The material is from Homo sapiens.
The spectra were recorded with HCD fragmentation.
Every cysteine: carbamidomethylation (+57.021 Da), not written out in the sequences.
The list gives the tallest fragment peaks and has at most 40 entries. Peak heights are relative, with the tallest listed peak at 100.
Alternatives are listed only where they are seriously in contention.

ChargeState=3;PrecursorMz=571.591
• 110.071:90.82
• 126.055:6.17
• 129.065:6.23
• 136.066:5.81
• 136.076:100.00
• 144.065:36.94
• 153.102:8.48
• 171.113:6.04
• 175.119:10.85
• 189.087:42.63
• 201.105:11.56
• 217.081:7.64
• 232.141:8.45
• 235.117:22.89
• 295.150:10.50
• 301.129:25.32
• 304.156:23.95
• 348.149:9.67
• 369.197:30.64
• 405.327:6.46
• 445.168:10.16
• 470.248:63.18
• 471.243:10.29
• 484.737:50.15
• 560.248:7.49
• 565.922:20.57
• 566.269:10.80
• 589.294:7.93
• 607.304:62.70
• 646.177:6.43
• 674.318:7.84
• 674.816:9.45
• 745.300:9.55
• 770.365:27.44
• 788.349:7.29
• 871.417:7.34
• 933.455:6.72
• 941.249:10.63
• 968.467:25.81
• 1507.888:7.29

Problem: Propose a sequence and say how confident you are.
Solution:
  HPMSEYPTYHTHGR, probability 0.99

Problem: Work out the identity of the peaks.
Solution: immonium H at 110.07 | immonium Y at 136.08 | y_1 at 175.12 | int(SE-CO) at 189.09 | int(SE) at 217.08 | y_2 at 232.14 | b_2 at 235.12 | y_5-H2O++ at 295.15 | int(YH) at 301.13 | y_5++ at 304.16 | b_3-H2O at 348.15 | y_3 at 369.20 | y_4 at 470.25 | y_8++ at 484.74 | p-NH3+++ at 565.92 | y_9++ at 566.27 | y_5-H2O at 589.29 | y_5 at 607.30 | y_11++ at 674.32 | y_11++ isotope at 674.82 | b_6 at 745.30 | y_6 at 770.37 | y_13++ at 788.35 | y_7 at 871.42 | y_8 at 968.47

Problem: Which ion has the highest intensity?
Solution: What appears at m/z 136.076 is immonium Y, namely the immonium ion of tyrosine.

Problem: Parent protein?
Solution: Mucin-1 (MUC1, P15941), residues 1204 to 1217.

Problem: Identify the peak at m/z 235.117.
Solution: That peak, m/z 235.117, is b_2: the first 2 residues (HP), charge 1+.

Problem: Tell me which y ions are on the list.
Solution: y1, y2, y3, y4, y5, y6, y7, y8, y9, y11 and y13.